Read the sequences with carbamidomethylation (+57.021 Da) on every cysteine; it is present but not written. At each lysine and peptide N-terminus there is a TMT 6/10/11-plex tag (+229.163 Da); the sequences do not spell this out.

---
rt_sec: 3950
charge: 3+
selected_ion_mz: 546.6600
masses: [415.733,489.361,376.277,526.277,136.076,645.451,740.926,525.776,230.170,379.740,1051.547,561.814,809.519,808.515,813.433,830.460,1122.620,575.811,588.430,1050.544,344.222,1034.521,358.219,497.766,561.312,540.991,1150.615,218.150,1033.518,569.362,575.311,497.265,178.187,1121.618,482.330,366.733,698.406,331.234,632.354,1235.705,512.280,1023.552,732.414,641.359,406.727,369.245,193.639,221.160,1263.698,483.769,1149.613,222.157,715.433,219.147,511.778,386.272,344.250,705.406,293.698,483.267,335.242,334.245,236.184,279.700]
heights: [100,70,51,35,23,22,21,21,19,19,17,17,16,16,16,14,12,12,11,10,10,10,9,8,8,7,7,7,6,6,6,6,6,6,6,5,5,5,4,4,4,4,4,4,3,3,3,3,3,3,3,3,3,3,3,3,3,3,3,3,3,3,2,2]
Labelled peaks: 376.28 = y1; 489.36 = y2; 588.43 = y3; 645.45 = y4; 808.52 = y5; 386.27 = b1; 193.64 = b1++; 293.70 = b3++; 715.43 = b4; 358.22 = b4++; 830.46 = b5; 415.73 = b5++; 497.27 = b6++; 1050.54 = b7; 525.78 = b7++; 1149.61 = b8; 575.31 = b8++; 561.31 = y8-H2O++; 482.33 = b2-NH3; 569.36 = b3-NH3; 698.41 = b4-NH3; 813.43 = b5-NH3; 406.73 = b5-H2O++; 1033.52 = b7-NH3; 1121.62 = a8; 136.08 = Y immonium; 230.17 = whole tag; 809.52 = y5 isotope
Proposed peptides: {"RLSEDYGVLK": "high"}
Modified residues: only the fixed ones
Theoretical neutral mass: 1636.9554 Da
Cleavages seen: 8 of 9
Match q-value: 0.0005
Protein match: Peroxiredoxin-2 (PRDX2, P32119)
Location: 110-119
Protein's organism: Homo sapiens
Measured neutral mass: 1636.958 Da

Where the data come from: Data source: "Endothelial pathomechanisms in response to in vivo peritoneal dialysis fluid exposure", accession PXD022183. The material is from Homo sapiens. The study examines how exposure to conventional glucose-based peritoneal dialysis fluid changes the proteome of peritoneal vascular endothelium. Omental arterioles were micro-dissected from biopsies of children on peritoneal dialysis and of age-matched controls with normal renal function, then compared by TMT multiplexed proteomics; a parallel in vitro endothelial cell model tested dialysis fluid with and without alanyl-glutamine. Enzymatic digestion was performed using trypsin. Instrument used: Q Exactive. Fragmentation used: HCD.